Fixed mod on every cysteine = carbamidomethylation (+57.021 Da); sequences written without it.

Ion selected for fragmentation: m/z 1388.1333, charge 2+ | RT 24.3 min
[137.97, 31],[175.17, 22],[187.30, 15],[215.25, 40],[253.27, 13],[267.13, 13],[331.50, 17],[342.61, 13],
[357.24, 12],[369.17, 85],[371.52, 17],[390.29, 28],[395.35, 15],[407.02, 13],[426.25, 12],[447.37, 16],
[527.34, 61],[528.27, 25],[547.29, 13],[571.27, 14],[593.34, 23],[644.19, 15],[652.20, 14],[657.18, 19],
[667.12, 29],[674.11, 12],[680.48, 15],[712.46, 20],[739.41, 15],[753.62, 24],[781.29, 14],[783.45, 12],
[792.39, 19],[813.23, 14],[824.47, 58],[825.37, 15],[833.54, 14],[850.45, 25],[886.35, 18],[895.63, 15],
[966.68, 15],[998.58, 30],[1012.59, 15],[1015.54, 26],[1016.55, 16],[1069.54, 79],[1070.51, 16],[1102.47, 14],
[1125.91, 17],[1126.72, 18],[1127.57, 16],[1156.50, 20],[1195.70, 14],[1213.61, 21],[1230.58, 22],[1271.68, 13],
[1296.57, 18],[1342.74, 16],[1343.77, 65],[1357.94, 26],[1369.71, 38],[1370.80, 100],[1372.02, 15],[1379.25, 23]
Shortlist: {"TITSAHTSSTSTSLESDSASPGVSDHGR": 0.90}
Molecular formula: C110H179N35O49; Monoisotopic mass: 2774.2591 Da; Intensity explained: 29%; Backbone bonds with an ion: 9 of 27; Protein: Brefeldin A-inhibited guanine nucleotide-exchange protein 3 (ARFGEF3, Q5TH69); Species: Homo sapiens; Precursor neutral mass: 2774.252 Da; Order not fixed by the main ion series: T1-I2, S4-T7, S8-E15, S16-D17, S18-S20, P21-V23, S24-D25, H26-G27
Peak identities: y1 at 175.17; y3 at 369.17; y5 at 571.27; y8 at 824.47; y11 at 1069.54; y13 at 1271.68; y25^2+ at 1230.58; b2 at 215.25; b7 at 712.46; b6-H2O at 593.34; a2 at 187.30; parent-H2O^2+ at 1379.25; y8 M+1 at 825.37; y11 M+1 at 1070.51

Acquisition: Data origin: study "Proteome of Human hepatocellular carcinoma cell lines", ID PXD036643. The material is from Homo sapiens. Recorded for this sample: run type: fraction series; strain: HCCLM3; material: cultured cells; health: hepatocellular carcinoma; medium: DMEM with 10% fetal bovine serum; extract: whole-cell lysate tryptic peptides, high-pH reversed-phase fractionated; fraction: 3. Cleaved with trypsin. Spectra were recorded on Q Exactive HF using HCD fragmentation. Fragment m/z values are accurate only to about 0.5.